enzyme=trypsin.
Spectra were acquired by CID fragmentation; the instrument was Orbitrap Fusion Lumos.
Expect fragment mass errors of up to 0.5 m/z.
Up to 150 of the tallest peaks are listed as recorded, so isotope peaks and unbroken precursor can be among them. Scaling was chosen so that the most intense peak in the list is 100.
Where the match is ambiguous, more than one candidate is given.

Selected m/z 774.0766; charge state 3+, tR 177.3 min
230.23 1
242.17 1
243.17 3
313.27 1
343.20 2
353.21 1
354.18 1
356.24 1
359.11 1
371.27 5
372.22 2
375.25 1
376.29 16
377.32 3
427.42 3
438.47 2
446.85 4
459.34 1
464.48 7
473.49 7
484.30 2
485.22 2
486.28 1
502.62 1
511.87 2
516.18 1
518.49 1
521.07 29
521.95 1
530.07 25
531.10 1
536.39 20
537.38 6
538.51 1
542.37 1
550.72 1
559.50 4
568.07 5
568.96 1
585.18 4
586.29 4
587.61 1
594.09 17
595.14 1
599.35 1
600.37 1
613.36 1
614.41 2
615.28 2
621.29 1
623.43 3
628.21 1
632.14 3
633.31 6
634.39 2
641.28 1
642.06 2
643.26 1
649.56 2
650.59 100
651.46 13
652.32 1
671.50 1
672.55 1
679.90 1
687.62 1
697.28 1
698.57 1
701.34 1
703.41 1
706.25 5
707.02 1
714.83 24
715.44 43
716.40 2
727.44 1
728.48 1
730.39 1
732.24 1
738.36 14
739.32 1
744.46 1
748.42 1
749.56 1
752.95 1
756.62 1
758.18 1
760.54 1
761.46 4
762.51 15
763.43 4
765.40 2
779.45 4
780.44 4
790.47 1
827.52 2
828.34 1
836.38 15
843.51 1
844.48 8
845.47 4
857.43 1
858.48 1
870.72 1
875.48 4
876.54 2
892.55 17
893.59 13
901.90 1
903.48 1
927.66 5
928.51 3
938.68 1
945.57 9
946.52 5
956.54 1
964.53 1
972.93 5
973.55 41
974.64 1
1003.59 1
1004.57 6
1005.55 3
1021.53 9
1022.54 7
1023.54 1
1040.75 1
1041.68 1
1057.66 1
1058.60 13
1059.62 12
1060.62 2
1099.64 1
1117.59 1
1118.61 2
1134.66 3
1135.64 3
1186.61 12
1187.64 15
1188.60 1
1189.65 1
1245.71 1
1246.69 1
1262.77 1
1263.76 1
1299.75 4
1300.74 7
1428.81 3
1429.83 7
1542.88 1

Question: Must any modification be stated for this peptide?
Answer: Yes, record a TMT 6/10/11-plex tag on the N-terminus, carbamidomethylation on C14 and a TMT 6/10/11-plex tag on K15.

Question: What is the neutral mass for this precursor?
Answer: Subtract 1.00728 from the m/z and multiply the result by 3: 2319.208 Da.

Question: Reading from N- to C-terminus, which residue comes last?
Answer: Lysine, i.e. K.

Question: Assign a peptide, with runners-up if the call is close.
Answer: [+229.1629]-ENLEETLQLEIENC[+57.0215]K[+229.1629] 99%

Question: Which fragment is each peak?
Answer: 376.29 (y1) | 377.32 (y1 13C) | 446.85 (y5++) | 521.07 (b7-H2O++) | 530.07 (b7++) | 536.39 (y2) | 537.38 (y2 13C) | 568.07 (y7++) | 586.29 (b3) | 594.09 (b8++) | 632.14 (y8++) | 633.31 (y3-NH3) | 634.39 (y3-NH3 13C) | 650.59 (b9++) | 714.83 (b10++) | 715.44 (b4) | 716.40 (b4 13C) | 761.46 (y4-H2O) | 762.51 (b11-H2O++ or y4-NH3) | 779.45 (y4) | 836.38 (b12++) | 844.48 (b5) | 845.47 (b5 13C) | 875.48 (y5-NH3) | 876.54 (y5-NH3 13C) | 892.55 (y5) | 945.57 (b6) | 946.52 (b6 13C) | 1004.57 (y6-NH3) | 1005.55 (y6-NH3 13C) | 1021.53 (y6) | 1022.54 (y6 13C) | 1058.60 (b7) | 1134.66 (y7) | 1186.61 (b8) | 1299.75 (b9) | 1428.81 (b10)

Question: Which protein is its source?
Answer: Rab GTPase-binding effector protein 1 (RABEP1, Q15276), residues 721 to 735.